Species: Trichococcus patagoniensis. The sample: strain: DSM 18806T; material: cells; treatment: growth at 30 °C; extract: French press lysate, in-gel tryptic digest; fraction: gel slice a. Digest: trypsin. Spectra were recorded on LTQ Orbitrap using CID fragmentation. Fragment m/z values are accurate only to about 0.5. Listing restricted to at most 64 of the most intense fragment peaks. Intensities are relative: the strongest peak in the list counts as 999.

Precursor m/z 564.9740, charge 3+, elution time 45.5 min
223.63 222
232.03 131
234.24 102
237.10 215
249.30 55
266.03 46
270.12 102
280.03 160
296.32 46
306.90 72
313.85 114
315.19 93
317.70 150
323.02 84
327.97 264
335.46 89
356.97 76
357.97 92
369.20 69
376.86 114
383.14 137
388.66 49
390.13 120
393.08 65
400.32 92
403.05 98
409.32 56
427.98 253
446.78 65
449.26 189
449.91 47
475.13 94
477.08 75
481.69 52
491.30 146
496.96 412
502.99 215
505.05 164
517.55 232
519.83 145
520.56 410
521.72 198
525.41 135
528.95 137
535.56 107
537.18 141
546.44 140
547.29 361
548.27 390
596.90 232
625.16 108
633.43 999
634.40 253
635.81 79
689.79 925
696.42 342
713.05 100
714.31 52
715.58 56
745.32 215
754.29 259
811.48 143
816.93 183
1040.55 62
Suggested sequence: ADQIGIDLLKQYMGK (almost certain, 99%)
Modified residues: none
Elemental formula: C75H125N19O23S
Monoisotopic mass: 1691.8916 Da
Error: +5.0 ppm
Share of listed intensity explained: 28%
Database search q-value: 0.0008
Observed mass: 1691.900 Da
Residues the ladder does not order: D2-Q3, G5-I6, D7-K10, Q11-K15
Assigned peaks:
y5++: 313.85
b3: 315.19
b10-H2O++: 525.41
y9++: 548.27
y11++: 633.43
y12++: 689.79
y6 or y13++: 754.29
y14++: 811.48